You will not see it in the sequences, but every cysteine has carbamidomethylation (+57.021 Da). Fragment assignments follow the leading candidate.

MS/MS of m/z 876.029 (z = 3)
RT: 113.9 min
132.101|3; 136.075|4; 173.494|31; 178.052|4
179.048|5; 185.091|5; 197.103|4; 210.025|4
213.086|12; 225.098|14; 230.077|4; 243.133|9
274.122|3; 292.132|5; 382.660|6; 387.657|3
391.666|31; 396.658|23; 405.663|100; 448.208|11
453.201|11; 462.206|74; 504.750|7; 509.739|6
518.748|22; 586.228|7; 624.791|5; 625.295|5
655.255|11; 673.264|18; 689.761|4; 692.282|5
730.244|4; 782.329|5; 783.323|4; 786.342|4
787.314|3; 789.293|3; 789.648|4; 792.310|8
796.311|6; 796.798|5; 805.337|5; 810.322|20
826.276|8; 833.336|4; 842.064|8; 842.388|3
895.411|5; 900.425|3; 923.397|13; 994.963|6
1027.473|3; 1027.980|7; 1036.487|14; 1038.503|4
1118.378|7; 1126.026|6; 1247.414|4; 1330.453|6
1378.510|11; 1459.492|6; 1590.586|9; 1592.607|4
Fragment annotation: y1+ +I (132.101), y6+ (805.337), y11+ (1378.510), y11++ (689.761), y13+ +PD (1590.586), b2+ +HS (225.098), b5+ +TME (586.228), b6+ +S (673.264), b7+ +H (810.322), b7++ (405.663), b8+ +L (923.397), b8++ (462.206), b9+ +L (1036.487), b9++ (518.748), b11++ +PD (624.791), y2-H2O+ (243.133), y6-H2O+ (787.314), b6-H2O+ (655.255), b7-H2O+ (792.310), b7-H2O++ (396.658), b8-H2O++ (453.201), b9-H2O++ (509.739), a2+ (197.103), a7+ (782.329), a8+ (895.411), int PD-CO (185.091), int PD (213.086), imm Y (136.075), b11++ isotope (625.295)
Candidates:
* HSTMESHLLPDPDMDDHDYEEI, probability 90%
Modifications: none; Molecular formula: C110H160N28O43S2; Theoretical neutral mass: 2625.0635 Da; Backbone bonds with an ion: 9 of 21; From protein: Protein THEMIS2 (Themis2, Q91YX0); Residues whose order the peaks leave open: H1-S2, T3-E5, P10-D11, P12-D16, H17-E21

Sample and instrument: The sample originates from Mus musculus. The digesting enzyme was trypsin. MS/MS on Orbitrap Fusion Lumos, fragmentation by HCD.